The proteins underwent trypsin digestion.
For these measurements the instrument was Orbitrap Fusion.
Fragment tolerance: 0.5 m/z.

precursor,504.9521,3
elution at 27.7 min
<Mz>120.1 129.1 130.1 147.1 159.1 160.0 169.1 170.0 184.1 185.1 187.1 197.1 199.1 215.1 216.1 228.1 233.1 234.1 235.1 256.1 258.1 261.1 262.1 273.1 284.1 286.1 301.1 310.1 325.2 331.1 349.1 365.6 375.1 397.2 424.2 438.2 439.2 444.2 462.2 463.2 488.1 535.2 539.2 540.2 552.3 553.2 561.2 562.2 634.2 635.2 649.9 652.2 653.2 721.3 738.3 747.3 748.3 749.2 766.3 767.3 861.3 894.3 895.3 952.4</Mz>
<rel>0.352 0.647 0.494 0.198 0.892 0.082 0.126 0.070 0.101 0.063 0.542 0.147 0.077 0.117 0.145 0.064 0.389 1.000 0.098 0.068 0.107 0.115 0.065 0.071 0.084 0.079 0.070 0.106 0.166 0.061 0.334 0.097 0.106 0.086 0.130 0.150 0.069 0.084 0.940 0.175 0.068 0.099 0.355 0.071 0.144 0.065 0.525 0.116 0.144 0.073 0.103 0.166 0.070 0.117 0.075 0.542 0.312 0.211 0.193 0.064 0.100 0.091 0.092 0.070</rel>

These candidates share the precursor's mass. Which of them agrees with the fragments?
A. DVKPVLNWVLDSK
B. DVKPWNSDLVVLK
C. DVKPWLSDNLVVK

Best fit: A
Count of matched b and y ions: 14 for A, 5 for B and 5 for C.

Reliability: 0.99
Marked peaks: y(2) = 234.1, y(4) = 462.2, imm(W) = 159.1, y(1)-H2O = 129.1, a(2) = 187.1, y(6) = 747.3, y(5) = 561.2, b(5) = 539.2, y(3) = 349.1, y(6) isotope = 748.3, y(1) = 147.1, b(7) = 766.3, y(4) isotope = 463.2, b(6) = 652.2, b(3)-H2O = 325.2, b(2)-H2O = 197.1, b(2) = 215.1, y(5) isotope = 562.2, y(11)++ = 649.9, y(7) = 861.3, y(4)-H2O = 444.2, b(5) isotope = 540.2, b(6) isotope = 653.2, b(8) = 952.4, b(7) isotope = 767.3, y(3)-H2O = 331.1